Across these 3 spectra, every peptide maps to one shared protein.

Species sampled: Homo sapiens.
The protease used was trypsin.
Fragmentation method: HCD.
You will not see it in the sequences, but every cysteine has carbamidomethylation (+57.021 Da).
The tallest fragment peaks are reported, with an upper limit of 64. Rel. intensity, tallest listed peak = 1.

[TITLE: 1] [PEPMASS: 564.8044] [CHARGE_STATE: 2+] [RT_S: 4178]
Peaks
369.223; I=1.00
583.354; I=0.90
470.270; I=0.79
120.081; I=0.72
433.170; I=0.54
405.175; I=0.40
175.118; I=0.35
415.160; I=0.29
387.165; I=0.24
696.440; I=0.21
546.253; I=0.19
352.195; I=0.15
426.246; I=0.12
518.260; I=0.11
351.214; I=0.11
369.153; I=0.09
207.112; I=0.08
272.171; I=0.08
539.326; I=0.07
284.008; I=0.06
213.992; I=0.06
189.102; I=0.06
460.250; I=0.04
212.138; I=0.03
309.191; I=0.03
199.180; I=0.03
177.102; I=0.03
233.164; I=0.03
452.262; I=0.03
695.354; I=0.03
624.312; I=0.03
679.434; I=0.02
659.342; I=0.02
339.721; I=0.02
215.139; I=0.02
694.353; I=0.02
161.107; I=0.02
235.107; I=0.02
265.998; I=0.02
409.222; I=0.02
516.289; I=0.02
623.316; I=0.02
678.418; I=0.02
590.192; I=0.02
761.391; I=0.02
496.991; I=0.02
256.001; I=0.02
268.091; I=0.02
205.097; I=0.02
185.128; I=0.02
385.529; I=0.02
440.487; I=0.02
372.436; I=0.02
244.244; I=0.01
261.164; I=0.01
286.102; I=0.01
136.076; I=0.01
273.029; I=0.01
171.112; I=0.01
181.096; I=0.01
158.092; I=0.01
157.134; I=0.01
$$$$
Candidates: {"[Gln->pyro-Glu]-QSSFILTPPR": 0.99}
Peak annotations: 175.118 -> y1 | 272.171 -> y2 | 369.223 -> y3 | 470.270 -> y4 | 583.354 -> y5 | 696.440 -> y6 | 286.102 -> b3 | 433.170 -> b4 | 546.253 -> b5 | 659.342 -> b6 | 158.092 -> y1-NH3 | 351.214 -> y3-H2O | 352.195 -> y3-NH3 | 452.262 -> y4-H2O | 339.721 -> y6-H2O 2+ | 268.091 -> b3-H2O | 415.160 -> b4-H2O | 405.175 -> a4 | 518.260 -> a5 | 207.112 -> int SF-CO | 215.139 -> int LT | 235.107 -> int SF | 120.081 -> immonium F

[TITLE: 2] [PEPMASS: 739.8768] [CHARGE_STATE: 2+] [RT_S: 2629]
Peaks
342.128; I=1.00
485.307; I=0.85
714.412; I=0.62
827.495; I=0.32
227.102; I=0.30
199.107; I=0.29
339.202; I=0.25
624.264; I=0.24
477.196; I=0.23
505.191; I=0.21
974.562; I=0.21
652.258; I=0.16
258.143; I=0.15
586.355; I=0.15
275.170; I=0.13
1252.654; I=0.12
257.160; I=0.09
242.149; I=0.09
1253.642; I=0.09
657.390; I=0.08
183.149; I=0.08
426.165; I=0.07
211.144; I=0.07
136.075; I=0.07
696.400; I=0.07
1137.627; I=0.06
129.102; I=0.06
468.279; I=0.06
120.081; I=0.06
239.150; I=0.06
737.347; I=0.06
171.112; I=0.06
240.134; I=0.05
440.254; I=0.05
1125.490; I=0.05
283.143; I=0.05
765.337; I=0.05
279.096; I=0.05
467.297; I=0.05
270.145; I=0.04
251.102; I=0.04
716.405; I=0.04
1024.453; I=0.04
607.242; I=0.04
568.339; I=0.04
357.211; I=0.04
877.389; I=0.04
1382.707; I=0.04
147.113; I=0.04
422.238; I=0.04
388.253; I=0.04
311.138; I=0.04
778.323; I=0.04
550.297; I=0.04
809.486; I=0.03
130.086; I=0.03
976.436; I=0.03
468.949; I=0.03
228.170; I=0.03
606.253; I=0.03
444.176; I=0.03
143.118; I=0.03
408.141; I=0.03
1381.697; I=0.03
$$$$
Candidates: {"PEDYFIGATPLQK": 0.99}
Peak annotations: 147.113 -> y1 | 275.170 -> y2 | 388.253 -> y3 | 485.307 -> y4 | 586.355 -> y5 | 657.390 -> y6 | 714.412 -> y7 | 827.495 -> y8 | 974.562 -> y9 | 1137.627 -> y10 | 1252.654 -> y11 | 1381.697 -> y12 | 227.102 -> b2 | 342.128 -> b3 | 505.191 -> b4 | 652.258 -> b5 | 765.337 -> b6 | 129.102 -> y1-H2O | 130.086 -> y1-NH3 | 257.160 -> y2-H2O | 258.143 -> y2-NH3 | 467.297 -> y4-H2O | 468.279 -> y4-NH3 | 568.339 -> y5-H2O | 696.400 -> y7-H2O | 809.486 -> y8-H2O | 976.436 -> b9-H2O | 199.107 -> a2 | 477.196 -> a4 | 624.264 -> a5 | 737.347 -> a6 | 143.118 -> int IG-CO | 171.112 -> int IG | 183.149 -> int PL-CO | 211.144 -> int PL | 242.149 -> int LQ | 251.102 -> int DY-CO | 270.145 -> int ATP | 279.096 -> int DY | 283.143 -> int YF-CO | 311.138 -> int YF | 339.202 -> int PLQ | 408.141 -> int EDY | 426.165 -> int DYF | 120.081 -> immonium F | 136.075 -> immonium Y | 1382.707 -> y12 isotope

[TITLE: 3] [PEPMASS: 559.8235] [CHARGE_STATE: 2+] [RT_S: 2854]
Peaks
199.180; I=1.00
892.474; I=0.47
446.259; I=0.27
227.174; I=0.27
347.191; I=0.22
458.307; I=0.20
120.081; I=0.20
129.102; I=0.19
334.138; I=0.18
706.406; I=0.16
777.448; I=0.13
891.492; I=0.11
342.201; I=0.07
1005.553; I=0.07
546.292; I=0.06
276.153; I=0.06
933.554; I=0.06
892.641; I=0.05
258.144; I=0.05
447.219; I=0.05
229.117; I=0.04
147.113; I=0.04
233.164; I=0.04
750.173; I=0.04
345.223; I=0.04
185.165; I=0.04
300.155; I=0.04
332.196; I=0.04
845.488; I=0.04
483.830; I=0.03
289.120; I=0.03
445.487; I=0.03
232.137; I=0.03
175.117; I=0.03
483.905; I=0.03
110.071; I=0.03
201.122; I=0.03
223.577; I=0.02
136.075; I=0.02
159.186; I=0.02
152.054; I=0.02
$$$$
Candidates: {"LLN[Deamidated]AFIVAEK": 0.99}
Peak annotations: 147.113 -> y1 | 276.153 -> y2 | 347.191 -> y3 | 446.259 -> y4 | 706.406 -> y6 | 777.448 -> y7 | 892.474 -> y8 | 1005.553 -> y9 | 227.174 -> b2 | 342.201 -> b3 | 129.102 -> y1-H2O | 258.144 -> y2-H2O | 199.180 -> a2 | 201.122 -> int LN[Deamidated]-CO | 229.117 -> int LN[Deamidated] | 300.155 -> int LN[Deamidated]A | 332.196 -> int AFI | 334.138 -> int N[Deamidated]AF | 447.219 -> int LN[Deamidated]AF | 120.081 -> immonium F

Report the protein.
Centromere protein L (CENPL, Q8N0S6).

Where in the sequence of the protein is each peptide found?
PEDYFIGATPLQK (17-29), QSSFILTPPR (37-46), LLNAFIVAEK (94-103).

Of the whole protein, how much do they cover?
33 of 344 residues (10%).